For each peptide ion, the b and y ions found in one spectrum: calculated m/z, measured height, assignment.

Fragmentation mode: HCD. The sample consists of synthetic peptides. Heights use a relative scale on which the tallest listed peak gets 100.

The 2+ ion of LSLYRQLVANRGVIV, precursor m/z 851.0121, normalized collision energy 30
[201.12,13] (b2)
[231.17,30] (y2)
[633.37,26] (b5)
[657.89,60] (b11++)
[686.40,19] (b12++)
[728.44,23] (y7)
[735.93,39] (b13++)
[761.43,13] (b6)
[792.47,100] (b14++)
[827.51,31] (y8)
[874.51,11] (b7)
[940.59,26] (y9)
[973.58,37] (b8)
[1044.62,20] (b9)
[1068.65,33] (y10)

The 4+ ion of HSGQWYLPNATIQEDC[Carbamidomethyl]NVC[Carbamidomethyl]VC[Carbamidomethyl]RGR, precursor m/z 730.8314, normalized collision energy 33
[130.09,6] (y3+++)
[175.12,14] (y1)
[225.10,12] (b2)
[232.14,7] (y2)
[298.63,9] (b5++)
[380.16,6] (b6++)
[410.18,27] (b4)
[577.77,6] (b10++)
[590.76,56] (y9++)
[596.26,69] (b5)
[613.27,4] (y15+++)
[647.34,4] (y5)
[648.27,20] (y10++)
[683.64,8] (y17+++)
[712.80,24] (y11++)
[759.32,73] (b6)
[776.82,48] (y12++)
[807.37,4] (y6)
[813.39,6] (b14++)
[833.37,37] (y13++)
[872.40,54] (b7)
[883.89,32] (y14++)
[919.41,31] (y15++)
[976.43,29] (y16++)
[1024.96,100] (y17++)
[1081.50,9] (y18++)
[1083.50,7] (b9)
[1180.51,6] (y9)

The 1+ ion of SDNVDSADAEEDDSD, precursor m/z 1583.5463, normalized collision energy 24
[804.30,52] (b8)
[875.34,79] (b9)
[895.28,45] (y8)
[966.32,51] (y9)
[1004.38,100] (b10)
[1053.35,81] (y10)
[1133.42,93] (b11)
[1168.38,56] (y11)
[1248.45,45] (b12)
[1363.48,76] (b13)
[1450.51,43] (b14)

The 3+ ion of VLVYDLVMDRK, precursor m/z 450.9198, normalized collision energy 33
[147.11,60] (y1)
[213.16,82] (b2)
[303.21,36] (y2)
[381.22,19] (y6++)
[418.24,18] (y3)
[438.73,14] (y7++)
[520.27,58] (y8++)
[549.28,93] (y4)
[569.80,26] (y9++)
[626.34,12] (y10++)
[648.35,79] (y5)
[761.43,52] (y6)
[876.46,100] (y7)
[1039.52,51] (y8)
[1138.59,6] (y9)